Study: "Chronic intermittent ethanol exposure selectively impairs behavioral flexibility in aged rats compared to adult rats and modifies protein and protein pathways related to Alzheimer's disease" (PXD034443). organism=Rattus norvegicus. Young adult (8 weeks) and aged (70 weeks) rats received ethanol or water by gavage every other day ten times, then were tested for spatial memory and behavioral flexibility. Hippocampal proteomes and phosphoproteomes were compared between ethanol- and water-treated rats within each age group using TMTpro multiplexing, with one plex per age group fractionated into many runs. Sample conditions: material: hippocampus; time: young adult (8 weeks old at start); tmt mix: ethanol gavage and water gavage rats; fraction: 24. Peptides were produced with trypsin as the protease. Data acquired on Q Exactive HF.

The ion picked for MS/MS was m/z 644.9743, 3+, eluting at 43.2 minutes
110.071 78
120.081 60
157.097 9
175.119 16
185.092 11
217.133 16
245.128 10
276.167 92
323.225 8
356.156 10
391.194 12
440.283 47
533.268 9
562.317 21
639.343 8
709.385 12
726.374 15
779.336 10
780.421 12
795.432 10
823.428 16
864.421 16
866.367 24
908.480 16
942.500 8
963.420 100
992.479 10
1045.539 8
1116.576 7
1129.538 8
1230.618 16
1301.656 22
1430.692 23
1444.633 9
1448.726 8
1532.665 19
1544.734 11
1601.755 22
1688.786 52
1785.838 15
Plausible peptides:
1. [TMTpro]-FPSGNYPSC[Carbamidomethyl]LDDTR [fairly confident]
Elemental formula: C77[13C]7H126N20[15N]2O28S | Calculated monoisotopic mass: 1931.9008 Da | Matched intensity: 37% | Cleavages seen: 6 of 13 | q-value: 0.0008 | Taxon: Rattus norvegicus | Measured neutral mass: 1931.901 Da
Assigned peaks:
imm. F	120.081
y1	175.119
y2	276.167
internal-PSGN	356.156
y3	391.194
y6	779.336
y7	866.367
y8	963.420